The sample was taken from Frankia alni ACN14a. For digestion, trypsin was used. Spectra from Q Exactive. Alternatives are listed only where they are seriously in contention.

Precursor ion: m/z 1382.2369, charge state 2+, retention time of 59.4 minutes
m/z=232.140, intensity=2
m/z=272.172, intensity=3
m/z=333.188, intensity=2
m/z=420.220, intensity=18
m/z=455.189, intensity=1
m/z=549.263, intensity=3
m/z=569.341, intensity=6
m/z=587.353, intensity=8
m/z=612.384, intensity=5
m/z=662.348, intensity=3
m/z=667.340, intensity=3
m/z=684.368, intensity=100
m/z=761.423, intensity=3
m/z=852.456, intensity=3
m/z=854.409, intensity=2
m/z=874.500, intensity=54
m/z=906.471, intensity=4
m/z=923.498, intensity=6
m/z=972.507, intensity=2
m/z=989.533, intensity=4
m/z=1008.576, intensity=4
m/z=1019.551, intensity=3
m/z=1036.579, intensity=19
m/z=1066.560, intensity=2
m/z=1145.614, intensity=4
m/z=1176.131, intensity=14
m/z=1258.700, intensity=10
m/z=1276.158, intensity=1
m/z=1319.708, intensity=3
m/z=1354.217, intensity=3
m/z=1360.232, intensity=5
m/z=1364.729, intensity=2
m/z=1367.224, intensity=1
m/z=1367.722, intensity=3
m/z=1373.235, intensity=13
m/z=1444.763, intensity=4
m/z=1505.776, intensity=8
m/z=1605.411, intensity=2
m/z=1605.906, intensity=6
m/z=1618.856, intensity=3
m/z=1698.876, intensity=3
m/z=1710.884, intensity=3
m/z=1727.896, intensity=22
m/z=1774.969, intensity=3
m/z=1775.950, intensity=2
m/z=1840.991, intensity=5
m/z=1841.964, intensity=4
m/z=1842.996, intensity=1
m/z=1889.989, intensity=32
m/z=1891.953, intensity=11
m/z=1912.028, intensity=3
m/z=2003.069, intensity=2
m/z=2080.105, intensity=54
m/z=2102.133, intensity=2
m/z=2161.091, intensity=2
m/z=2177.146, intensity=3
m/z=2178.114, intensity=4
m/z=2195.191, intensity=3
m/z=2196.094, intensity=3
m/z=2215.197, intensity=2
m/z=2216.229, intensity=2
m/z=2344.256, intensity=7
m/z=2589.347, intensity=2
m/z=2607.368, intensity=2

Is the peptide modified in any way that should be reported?
No, nothing to report.

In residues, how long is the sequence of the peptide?
26 residues long.

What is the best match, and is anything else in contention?
VLAERDPAALPWGELGVDIVIESTGR (99%)

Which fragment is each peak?
232.140: y2; 333.188: y3; 420.220: y4; 549.263: y5; 569.341: b5; 662.348: y6; 667.340: b6-NH3; 684.368: b6; 761.423: y7; 852.456: b8; 874.500: y8; 906.471: b9-NH3; 923.498: b9; 972.507: y9-NH3; 989.533: y9; 1019.551: b10-NH3; 1036.579: b10; 1145.614: y11; 1176.131: y22++; 1258.700: y12; 1276.158: y24++; 1319.708: b12; 1373.235: prec-H2O++; 1444.763: y14; 1505.776: b14; 1618.856: b15; 1710.884: y16-NH3; 1727.896: y16; 1774.969: b17; 1840.991: y17; 1889.989: b18; 1912.028: y18; 2003.069: b19; 2080.105: y20; 2102.133: b20; 2177.146: y21-H2O; 2178.114: y21-NH3; 2215.197: b21; 2344.256: b22; 2589.347: b25

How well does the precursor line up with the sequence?
Calculated m/z 1382.2374 implies an error of -0.4 ppm.